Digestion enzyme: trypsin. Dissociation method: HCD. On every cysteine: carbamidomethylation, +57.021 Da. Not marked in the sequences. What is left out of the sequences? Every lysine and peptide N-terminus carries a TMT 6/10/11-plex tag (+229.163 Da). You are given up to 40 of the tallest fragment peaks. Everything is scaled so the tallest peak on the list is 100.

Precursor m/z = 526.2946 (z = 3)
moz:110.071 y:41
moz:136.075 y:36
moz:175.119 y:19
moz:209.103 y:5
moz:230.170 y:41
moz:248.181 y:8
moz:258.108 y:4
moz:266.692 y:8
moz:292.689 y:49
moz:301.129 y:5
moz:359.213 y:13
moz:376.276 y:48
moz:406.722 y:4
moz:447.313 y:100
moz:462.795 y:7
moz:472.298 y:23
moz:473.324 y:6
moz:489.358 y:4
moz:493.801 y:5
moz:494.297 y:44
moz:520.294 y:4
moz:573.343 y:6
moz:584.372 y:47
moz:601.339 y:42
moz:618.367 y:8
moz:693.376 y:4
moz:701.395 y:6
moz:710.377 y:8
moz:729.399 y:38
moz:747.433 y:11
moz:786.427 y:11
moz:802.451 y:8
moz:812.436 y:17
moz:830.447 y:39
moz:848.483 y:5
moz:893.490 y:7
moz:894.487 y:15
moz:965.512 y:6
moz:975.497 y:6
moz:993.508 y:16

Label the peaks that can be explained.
{"y1 +K": 376.276, "y2 +A": 447.313, "y3 +H": 584.372, "y3^2": 292.689, "y4 +Y": 747.433, "y5 +T": 848.483, "b1 +E": 359.213, "b2 +L": 472.298, "b3 +E": 601.339, "b4 +Q": 729.399, "b5 +T": 830.447, "b6 +Y": 993.508, "b5-H2O": 812.436, "b6-H2O": 975.497, "a3": 573.343, "a5": 802.451, "a6": 965.512, "precursor-H2O^3": 520.294, "internal-HA": 209.103, "internal-EQ": 258.108, "internal-YH": 301.129, "Imm-H": 110.071, "Imm-Y": 136.075, "tag ion": 230.170}

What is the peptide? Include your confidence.
* ELEQTYHAK, near certain, 99%

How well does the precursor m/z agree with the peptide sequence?
Calculation gives m/z 526.2960, hence an error of -2.7 ppm.

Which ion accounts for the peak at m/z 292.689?
The identity of the m/z 292.689 peak is y3^2: the last 3 residues (HAK), charge 2+.

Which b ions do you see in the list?
b1, b2, b3, b4, b5 and b6.